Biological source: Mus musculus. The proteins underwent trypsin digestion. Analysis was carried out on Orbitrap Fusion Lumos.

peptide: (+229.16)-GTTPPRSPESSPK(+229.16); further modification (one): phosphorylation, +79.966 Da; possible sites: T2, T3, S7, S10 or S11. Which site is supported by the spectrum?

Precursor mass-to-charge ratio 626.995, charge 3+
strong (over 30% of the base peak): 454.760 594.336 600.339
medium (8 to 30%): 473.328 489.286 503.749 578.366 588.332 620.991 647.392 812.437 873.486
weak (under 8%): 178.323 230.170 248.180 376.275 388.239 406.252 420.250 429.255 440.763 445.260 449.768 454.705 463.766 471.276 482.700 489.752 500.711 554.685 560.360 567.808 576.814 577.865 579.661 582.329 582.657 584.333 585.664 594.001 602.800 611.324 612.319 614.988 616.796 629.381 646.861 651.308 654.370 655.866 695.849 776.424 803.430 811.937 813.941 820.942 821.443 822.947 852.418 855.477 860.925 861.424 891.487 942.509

Compatible with b7++ at 503.749, y4 at 647.392 and y6 at 873.486: S7. Not compatible: S10. b6++ at 420.250, b3 at 489.286 and y10++ at 695.849 will fit S7 but will not fit T3. A fit to b7++ at 503.749, y4 at 647.392 and y6 at 873.486 is obtained with S7 and not with S11. (+229.16)-GTTPPRS(+79.97)PESSPK(+229.16), with S7 as the site.

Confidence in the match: firm, 99%
Explained peaks:
cleaved tag: 230.170
y1: 376.275
b2: 388.239
b6++: 420.250
b7-H3PO4++: 454.760
b3-H2O: 471.276
y2: 473.328
b3: 489.286
b7++: 503.749
y3: 560.360
b9-H3PO4++: 567.808
parent-H3PO4+++: 594.336
b10-H3PO4++: 611.324
b9++: 616.796
parent-H2O+++: 620.991
y4-H2O: 629.381
y10-H3PO4++: 646.861
y4: 647.392
b10-H2O++: 651.308
y10++: 695.849
y6-H2O: 855.477
y6: 873.486
y7-H3PO4: 942.509